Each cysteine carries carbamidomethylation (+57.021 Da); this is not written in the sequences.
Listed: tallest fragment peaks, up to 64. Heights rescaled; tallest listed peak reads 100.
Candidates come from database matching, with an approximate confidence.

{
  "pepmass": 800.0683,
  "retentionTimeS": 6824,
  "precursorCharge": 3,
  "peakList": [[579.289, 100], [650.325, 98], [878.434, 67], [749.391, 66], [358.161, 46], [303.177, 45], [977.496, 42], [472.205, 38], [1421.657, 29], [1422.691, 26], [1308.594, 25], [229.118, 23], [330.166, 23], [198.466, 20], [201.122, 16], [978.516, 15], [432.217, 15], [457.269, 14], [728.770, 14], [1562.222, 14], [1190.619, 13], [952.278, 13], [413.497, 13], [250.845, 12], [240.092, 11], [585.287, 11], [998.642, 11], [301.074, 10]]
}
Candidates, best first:
- [+42.0106]-SDINLQEIHDTLVEVAFEAGR	very high, 99%
Calculated mass: 2397.1812 Da; Share of listed intensity explained: 74%; Cleavages seen: 11 of 20; Organism: Sordaria macrospora; Observed mass: 2397.183 Da; Order taken from the database: S1-I3, Q6-T11, A19-R21
Ions assigned:
ion	m/z
int DI-CO	201.12
int DI	229.12
y3	303.18
a3	330.17
b3	358.16
y4	432.22
b4	472.21
y5	579.29
b5	585.29
y6	650.33
y7	749.39
y8	878.43
y9	977.50
b11	1308.59

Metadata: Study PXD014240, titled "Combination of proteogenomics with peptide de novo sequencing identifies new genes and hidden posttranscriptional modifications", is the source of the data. Sample species: Sordaria macrospora. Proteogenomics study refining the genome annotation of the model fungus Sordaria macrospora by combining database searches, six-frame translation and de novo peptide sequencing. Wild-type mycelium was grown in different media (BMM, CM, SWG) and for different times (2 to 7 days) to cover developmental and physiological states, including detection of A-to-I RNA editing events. The sample: strain: R19027 (wild type); genotype: wild type; genome: PRJNA391581; material: mycelium; time: 7 days; medium: BMM liquid medium; method: trypsin digestion, pH 8. Proteins were subjected to digestion with trypsin.